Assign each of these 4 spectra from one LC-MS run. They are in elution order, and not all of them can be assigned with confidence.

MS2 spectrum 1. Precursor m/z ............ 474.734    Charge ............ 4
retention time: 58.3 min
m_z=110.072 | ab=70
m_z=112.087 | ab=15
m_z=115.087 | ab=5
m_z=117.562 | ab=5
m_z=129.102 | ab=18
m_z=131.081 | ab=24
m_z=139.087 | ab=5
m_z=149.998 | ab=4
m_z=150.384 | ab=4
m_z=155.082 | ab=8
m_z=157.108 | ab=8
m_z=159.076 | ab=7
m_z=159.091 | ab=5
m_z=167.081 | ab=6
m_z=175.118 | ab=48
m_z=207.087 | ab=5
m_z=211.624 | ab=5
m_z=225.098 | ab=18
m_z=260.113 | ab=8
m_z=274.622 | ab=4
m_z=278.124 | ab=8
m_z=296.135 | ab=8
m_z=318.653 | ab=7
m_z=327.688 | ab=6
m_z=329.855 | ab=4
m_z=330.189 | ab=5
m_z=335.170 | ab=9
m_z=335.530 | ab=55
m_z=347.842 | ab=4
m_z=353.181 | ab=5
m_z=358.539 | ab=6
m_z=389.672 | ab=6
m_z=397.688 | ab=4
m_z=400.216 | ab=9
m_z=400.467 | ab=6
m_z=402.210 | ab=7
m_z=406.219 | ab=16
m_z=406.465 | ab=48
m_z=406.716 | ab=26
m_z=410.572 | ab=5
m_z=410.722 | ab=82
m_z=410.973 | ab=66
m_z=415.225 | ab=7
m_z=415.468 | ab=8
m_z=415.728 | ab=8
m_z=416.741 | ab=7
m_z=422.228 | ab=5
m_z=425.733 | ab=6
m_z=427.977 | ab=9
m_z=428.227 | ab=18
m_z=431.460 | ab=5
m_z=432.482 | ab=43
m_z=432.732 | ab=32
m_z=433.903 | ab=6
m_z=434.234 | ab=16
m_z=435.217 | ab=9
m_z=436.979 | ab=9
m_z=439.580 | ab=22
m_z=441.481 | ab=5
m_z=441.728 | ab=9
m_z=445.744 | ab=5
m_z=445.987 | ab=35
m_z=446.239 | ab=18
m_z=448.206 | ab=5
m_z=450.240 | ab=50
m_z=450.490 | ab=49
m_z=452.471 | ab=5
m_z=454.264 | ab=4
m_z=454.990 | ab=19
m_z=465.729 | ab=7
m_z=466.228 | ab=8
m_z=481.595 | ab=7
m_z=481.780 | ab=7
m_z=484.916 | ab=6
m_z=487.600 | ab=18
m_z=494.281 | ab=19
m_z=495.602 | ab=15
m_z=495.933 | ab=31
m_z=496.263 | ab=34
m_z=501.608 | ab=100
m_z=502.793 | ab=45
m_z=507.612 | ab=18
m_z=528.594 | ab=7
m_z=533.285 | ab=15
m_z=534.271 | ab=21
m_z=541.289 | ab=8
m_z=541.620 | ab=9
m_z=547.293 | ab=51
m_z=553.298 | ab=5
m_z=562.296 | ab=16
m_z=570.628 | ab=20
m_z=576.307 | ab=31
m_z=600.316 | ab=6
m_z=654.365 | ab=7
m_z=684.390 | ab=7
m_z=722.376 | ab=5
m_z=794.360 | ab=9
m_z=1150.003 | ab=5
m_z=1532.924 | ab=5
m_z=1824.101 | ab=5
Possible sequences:
1. ASHWSRS[Phospho]PPRPPRER: 0.65
2. ASHWS[Phospho]RSPPRPPRER: 0.25
The site of the modification is ambiguous.
Identified fragments, assuming the first: [(110.072, "Imm-H"), (335.530, "y8³⁺"), (450.240, "parent-H3PO4⁴⁺"), (450.490, "parent-H3PO4⁴⁺ iso1"), (175.118, "y1"), (502.793, "y8²⁺"), (131.081, "a2"), (534.271, "y12³⁺"), (494.281, "y8-NH3²⁺"), (112.087, "Imm-R-NH3"), (794.360, "b7-H3PO4"), (435.217, "y13⁴⁺"), (296.135, "b3"), (157.108, "y1-H2O"), (278.124, "b3-H2O"), (654.365, "y5"), (159.076, "b2"), (327.688, "y5²⁺"), (159.091, "Imm-W"), (397.688, "b7-H3PO4²⁺"), (454.264, "y7²⁺")]

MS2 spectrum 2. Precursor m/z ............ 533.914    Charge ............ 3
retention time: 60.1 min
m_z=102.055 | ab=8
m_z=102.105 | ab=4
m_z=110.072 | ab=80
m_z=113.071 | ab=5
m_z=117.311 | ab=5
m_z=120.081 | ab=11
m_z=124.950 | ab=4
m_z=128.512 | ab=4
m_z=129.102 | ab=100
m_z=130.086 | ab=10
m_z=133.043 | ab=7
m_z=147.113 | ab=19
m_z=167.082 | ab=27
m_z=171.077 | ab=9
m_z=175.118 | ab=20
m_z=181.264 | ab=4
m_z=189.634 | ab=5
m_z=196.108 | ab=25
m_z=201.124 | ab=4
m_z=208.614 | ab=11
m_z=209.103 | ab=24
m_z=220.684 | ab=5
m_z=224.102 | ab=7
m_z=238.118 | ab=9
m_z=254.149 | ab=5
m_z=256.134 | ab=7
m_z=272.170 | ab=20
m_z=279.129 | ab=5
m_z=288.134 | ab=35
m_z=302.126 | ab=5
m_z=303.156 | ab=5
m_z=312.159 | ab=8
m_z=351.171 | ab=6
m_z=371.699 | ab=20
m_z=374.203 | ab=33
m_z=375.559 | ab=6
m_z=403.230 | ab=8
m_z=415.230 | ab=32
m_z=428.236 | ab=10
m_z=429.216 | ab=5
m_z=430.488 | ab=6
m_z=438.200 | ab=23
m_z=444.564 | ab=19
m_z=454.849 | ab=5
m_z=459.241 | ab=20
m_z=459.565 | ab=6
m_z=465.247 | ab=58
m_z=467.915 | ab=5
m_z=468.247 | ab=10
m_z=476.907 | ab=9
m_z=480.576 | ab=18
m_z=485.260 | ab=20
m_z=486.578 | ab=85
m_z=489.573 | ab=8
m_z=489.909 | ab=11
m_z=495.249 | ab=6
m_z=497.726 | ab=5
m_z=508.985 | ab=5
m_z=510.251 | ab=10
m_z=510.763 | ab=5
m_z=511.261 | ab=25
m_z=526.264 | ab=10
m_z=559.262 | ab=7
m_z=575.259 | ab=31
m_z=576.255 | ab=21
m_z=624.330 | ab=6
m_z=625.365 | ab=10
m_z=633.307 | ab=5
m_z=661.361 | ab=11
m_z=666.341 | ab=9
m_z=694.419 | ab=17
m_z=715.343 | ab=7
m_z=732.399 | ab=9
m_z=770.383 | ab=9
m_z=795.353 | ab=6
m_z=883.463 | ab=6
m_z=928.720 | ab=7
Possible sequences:
1. TS[Phospho]PSKSPFLHSGM[Oxidation]K: 0.85
2. T[Phospho]SPSKSPFLHSGM[Oxidation]K: 0.05
The site of the modification is ambiguous.
Identified fragments, assuming the first: [(129.102, "y1-H2O"), (110.072, "Imm-H"), (288.134, "y5²⁺"), (374.203, "y4-CH4SO"), (575.259, "y5"), (511.261, "y5-CH4SO"), (438.200, "y4"), (444.564, "y12³⁺"), (147.113, "y1"), (120.081, "Imm-F"), (510.251, "y9²⁺"), (130.086, "y1-NH3"), (171.077, "b2-H3PO4"), (666.341, "y12²⁺"), (256.134, "y5-CH4SO²⁺"), (351.171, "y3"), (279.129, "y5-H2O²⁺")]

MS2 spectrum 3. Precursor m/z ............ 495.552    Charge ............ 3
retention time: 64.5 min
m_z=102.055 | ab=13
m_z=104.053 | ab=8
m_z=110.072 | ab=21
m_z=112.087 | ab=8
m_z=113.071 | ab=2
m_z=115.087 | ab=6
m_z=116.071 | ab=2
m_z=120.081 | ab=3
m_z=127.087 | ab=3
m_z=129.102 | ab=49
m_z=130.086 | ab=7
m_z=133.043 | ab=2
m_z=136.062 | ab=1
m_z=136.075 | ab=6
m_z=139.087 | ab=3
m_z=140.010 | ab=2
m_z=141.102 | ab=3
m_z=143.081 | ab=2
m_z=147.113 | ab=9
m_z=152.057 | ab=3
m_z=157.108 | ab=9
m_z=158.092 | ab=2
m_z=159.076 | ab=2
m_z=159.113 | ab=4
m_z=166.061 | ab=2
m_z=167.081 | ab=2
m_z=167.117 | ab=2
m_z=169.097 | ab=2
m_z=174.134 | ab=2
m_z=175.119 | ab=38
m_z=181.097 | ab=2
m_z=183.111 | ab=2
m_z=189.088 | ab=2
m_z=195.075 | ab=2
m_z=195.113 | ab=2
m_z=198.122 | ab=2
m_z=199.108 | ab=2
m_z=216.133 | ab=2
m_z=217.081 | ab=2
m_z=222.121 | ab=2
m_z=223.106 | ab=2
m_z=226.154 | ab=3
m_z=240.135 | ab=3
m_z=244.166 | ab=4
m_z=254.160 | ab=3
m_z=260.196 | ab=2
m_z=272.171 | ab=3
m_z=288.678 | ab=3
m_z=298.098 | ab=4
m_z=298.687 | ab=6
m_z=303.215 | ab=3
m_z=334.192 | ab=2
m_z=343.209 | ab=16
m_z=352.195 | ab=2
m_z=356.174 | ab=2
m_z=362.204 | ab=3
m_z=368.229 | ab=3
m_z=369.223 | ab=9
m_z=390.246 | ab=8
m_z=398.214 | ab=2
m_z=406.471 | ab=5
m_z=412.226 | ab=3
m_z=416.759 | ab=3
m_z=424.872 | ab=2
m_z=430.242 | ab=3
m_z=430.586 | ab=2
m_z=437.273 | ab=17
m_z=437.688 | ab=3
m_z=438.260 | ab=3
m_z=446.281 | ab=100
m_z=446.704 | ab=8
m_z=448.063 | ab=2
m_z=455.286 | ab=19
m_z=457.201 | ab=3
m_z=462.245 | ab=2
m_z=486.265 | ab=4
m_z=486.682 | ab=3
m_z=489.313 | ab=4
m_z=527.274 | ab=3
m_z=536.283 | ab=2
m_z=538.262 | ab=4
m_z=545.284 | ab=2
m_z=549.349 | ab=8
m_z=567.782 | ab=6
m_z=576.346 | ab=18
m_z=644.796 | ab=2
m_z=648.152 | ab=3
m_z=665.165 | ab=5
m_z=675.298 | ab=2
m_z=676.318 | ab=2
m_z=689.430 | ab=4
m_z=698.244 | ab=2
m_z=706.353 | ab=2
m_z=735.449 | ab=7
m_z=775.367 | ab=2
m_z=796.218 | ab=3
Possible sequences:
1. C[Carbamidomethyl]HS[Phospho]AEMLSVSKR: 0.99
Identified fragments: [(175.119, "y1"), (110.072, "Imm-H"), (576.346, "y5"), (102.055, "Imm-E"), (157.108, "y1-H2O"), (112.087, "Imm-R-NH3"), (390.246, "y3"), (104.053, "Imm-M"), (489.313, "y4"), (298.098, "b2"), (689.430, "y6"), (796.218, "b6"), (288.678, "y5²⁺"), (303.215, "y2"), (698.244, "b6-H3PO4"), (158.092, "y1-NH3"), (133.043, "a1"), (545.284, "y10-H3PO4²⁺")]

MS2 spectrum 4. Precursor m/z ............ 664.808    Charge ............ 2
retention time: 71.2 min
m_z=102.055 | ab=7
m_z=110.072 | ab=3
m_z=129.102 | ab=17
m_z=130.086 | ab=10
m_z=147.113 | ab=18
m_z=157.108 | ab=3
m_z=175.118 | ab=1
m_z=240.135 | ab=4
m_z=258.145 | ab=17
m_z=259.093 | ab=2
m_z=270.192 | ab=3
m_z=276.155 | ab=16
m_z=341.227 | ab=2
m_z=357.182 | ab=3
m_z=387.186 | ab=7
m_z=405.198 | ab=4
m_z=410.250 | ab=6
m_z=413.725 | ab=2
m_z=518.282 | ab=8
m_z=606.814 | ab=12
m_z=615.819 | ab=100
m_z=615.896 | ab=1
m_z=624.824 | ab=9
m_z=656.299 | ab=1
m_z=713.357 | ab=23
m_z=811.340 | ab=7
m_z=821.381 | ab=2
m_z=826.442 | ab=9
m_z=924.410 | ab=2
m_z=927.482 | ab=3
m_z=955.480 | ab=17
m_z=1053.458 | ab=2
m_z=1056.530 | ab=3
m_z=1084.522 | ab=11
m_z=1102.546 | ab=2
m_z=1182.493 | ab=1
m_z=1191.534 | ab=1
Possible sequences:
1. RLAS[Phospho]TSDIEEK: 0.95
Identified fragments: [(615.819, "parent-H3PO4²⁺"), (713.357, "b7-H3PO4"), (147.113, "y1"), (258.145, "y2-H2O"), (129.102, "y1-H2O"), (955.480, "b9-H3PO4"), (276.155, "y2"), (1084.522, "b10-H3PO4"), (130.086, "y1-NH3"), (826.442, "b8-H3PO4"), (518.282, "y4"), (811.340, "b7"), (387.186, "y3-H2O"), (102.055, "Imm-E"), (410.250, "b4-H3PO4"), (405.198, "y3"), (270.192, "b2"), (357.182, "b7-H3PO4²⁺"), (924.410, "b8"), (259.093, "internal EE"), (1053.458, "b9"), (341.227, "b3"), (821.381, "y7"), (413.725, "b8-H3PO4²⁺"), (1182.493, "b10"), (656.299, "parent-NH3²⁺")]

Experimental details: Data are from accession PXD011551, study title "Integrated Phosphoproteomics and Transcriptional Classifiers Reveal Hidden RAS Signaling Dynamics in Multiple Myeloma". The sample under study is from Homo sapiens. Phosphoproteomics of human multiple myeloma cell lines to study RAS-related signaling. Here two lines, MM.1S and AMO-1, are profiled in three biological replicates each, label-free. Cells lysed in guanidine HCl, trypsin digested, desalted on C18, phosphopeptides enriched by Fe3+-IMAC; nanoLC 3.5 h gradient on C18, Q Exactive Plus, data-dependent HCD, label-free. Sample details: health: multiple myeloma; strain: MM.1S; extract: phosphopeptide enrichment (Fe3+-IMAC). Proteins were digested with trypsin. The instrument was Q Exactive Plus, and the fragmentation method was HCD.